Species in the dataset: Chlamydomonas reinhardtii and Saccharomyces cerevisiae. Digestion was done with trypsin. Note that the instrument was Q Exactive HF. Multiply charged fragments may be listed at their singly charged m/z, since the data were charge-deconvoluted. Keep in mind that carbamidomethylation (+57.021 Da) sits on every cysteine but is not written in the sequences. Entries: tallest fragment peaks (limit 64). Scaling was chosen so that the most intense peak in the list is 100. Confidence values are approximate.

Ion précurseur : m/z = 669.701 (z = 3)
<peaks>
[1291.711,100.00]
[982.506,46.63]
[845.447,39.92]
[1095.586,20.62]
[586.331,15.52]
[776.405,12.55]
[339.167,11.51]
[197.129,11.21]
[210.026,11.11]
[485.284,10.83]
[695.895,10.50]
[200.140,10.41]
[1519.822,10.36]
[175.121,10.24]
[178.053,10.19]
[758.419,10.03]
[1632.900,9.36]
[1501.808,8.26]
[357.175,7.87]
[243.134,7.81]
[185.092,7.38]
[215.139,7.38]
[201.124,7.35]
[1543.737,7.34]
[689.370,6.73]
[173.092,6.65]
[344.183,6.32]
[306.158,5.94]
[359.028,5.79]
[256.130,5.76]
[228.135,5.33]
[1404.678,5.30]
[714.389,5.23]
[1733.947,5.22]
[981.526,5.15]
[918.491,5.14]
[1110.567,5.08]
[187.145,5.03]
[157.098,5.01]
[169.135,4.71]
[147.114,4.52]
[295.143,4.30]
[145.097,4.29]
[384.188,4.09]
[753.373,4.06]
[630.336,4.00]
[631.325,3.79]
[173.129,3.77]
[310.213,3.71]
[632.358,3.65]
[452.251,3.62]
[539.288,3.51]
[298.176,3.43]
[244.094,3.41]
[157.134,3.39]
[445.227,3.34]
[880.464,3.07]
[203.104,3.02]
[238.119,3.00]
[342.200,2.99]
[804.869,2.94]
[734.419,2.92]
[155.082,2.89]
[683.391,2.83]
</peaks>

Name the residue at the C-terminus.
Arginine, R.

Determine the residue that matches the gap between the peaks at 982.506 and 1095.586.
The gap is 113.080, which matches leucine or isoleucine (L/I), residue mass 113.084.

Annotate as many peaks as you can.
175.12 = y1; 758.42 = y7; 845.45 = y8; 982.51 = y9; 1095.59 = y10; 1291.71 = y12; 695.90 = y13++; 1519.82 = y14; 1632.90 = y15; 1733.95 = y16; 173.09 = b2; 683.39 = y6-H2O; 342.20 = y6-H2O++; 539.29 = y10-H2O++; 1501.81 = y14-H2O; 155.08 = b2-H2O; 256.13 = b3-H2O; 357.18 = b4-H2O; 145.10 = a2; 157.10 = int. VG; 169.14 = int. VP-CO; 185.09 = int. TT-H2O; 187.15 = int. TL-CO; 197.13 = int. VP; 203.10 = int. TT; 215.14 = int. TL; 243.13 = int. LE; 310.21 = int. PVL; 344.18 = int. TLE; 445.23 = int. TTLE

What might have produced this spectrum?
1) ATTTLEVPVLHSGQEVGIR	secure

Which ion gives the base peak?
For m/z 1291.711, the assignment is y12: the last 12 residues (PVLHSGQEVGIR), charge 1+.